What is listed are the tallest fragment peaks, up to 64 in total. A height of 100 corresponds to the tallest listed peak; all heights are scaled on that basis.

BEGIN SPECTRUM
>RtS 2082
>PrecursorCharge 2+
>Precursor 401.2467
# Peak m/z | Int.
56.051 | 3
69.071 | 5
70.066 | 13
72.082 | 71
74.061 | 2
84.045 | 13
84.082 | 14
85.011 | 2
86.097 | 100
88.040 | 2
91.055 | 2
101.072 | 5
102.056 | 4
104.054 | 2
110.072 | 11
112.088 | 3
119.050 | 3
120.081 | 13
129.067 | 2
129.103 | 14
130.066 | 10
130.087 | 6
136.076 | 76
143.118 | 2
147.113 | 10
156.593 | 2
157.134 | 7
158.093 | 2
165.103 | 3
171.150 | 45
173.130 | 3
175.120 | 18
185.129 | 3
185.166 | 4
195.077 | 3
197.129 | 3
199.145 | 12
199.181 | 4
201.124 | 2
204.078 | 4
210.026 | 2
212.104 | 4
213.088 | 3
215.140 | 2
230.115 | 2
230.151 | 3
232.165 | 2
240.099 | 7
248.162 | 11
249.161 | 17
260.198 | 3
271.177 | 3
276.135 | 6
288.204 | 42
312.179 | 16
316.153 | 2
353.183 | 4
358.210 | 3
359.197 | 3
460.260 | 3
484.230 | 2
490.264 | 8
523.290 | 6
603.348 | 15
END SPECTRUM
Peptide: VVISDLR
Conf.: 95%
Chemical formula: C35H64N10O11 | Monoisotopic mass: 800.4756 Da | Mass error: +4.0 ppm | Intensity explained: 49% | Bond coverage: 4 of 6 | Neutral mass: 800.479 Da | Order not shown by the fragments: S4-D5
Peak identities: y1 = 175.120, y2 = 288.204, y4 = 490.264, y5 = 603.348, b2 = 199.145, y1-NH3 = 158.093, y2-NH3 = 271.177, a2 = 171.150, internal IS-CO = 173.130, internal IS = 201.124, internal ISD = 316.153, immonium V = 72.082, immonium L/I = 86.097, immonium D = 88.040, immonium R-NH3 = 112.088

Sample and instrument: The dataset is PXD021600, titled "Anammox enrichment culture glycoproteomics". Species in the dataset: Candidatus Kuenenia stuttgartensis and Candidatus Brocadia sapporoensis. The study characterises the surface-layer protein glycosylation of anammox bacteria, mainly Ca. Kuenenia stuttgartiensis, using a new untargeted glycoproteomics approach that bins glycan masses from high-resolution shotgun proteomics data. Enrichment culture biomass and a gel-isolated putative surface-layer protein of Ca. Brocadia sapporoensis were analysed. Enzymatic digestion was performed using trypsin. MS/MS on Q Exactive, fragmentation by HCD.